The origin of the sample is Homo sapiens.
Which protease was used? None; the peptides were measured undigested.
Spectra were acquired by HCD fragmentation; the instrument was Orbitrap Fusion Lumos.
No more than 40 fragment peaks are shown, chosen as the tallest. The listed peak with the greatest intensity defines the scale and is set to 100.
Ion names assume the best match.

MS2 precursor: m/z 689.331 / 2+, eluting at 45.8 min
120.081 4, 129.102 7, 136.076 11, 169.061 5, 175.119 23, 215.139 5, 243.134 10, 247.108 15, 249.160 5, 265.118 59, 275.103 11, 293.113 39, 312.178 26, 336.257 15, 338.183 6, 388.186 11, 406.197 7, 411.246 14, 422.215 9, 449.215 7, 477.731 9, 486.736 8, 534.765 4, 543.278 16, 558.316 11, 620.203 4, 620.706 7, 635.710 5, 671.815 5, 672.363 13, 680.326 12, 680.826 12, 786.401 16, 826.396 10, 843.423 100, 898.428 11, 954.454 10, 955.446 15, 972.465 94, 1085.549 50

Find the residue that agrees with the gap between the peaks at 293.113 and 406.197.
The step is 113.084; leucine or isoleucine (L/I) has residue mass 113.084 and matches it.

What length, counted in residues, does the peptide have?
Residues: 11.

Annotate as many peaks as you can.
* 120.081 = imm F
* 136.076 = imm Y
* 175.119 = y_1
* 215.139 = internal-LE-CO
* 243.134 = internal-LE
* 265.118 = a_2
* 275.103 = b_2-H2O
* 293.113 = b_2
* 312.178 = y_2
* 388.186 = b_3-H2O
* 406.197 = b_3
* 411.246 = y_3
* 422.215 = y_7²⁺
* 477.731 = y_8-H2O²⁺
* 486.736 = y_8²⁺
* 534.765 = y_9-NH3²⁺
* 543.278 = y_9²⁺
* 558.316 = y_4
* 672.363 = y_5
* 680.326 = parent-H2O²⁺
* 680.826 = parent-H2O²⁺ iso1
* 786.401 = y_6
* 826.396 = y_7-NH3
* 843.423 = y_7
* 954.454 = y_8-H2O
* 955.446 = y_8-NH3
* 972.465 = y_8
* 1085.549 = y_9

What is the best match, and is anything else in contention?
  EYLEGNNFVHR 0.99

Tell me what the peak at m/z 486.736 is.
Identity of m/z 486.736: y_8²⁺ - the last 8 residues (EGNNFVHR), charge 2+.

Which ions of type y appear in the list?
y1, y2, y3, y4, y5, y6, y7, y8 and y9.

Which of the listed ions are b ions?
b2 and b3.